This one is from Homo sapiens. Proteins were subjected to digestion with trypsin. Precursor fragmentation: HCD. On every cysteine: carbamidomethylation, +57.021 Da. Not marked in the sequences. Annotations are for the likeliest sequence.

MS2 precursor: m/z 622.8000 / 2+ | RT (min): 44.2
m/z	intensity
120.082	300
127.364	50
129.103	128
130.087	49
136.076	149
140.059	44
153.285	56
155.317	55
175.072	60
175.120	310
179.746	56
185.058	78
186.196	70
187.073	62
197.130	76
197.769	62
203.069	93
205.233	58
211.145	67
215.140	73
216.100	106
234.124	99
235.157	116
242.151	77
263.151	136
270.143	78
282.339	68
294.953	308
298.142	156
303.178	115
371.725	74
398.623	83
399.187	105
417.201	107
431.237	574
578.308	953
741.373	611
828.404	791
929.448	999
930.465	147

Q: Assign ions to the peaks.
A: 175.120: y1 +R, 303.178: y3 +AG, 431.237: y5 +GA, 578.308: y6 +F, 741.373: y7 +Y, 828.404: y8 +S, 929.448: y9 +T, 203.069: b2 +N(+0.98)S, 417.201: b4 +IT, 185.058: b2-18, 298.142: b3-18, 399.187: b4-18, 175.072: a2, 197.130: int(IT-18), 215.140: int(IT), 120.082: imm F, 136.076: imm Y

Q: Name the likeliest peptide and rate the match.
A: N(+0.98)SITSYFGAAGR [99%]

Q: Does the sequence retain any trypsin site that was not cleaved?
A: None present.

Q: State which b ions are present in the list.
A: b2 and b4.

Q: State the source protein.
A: Metal-response element-binding transcription factor 2 (MTF2, Q9Y483), residues 550 to 561.

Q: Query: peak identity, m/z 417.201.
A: At m/z 417.201: b4, corresponding to the first 4 residues (NSIT), charge 1+.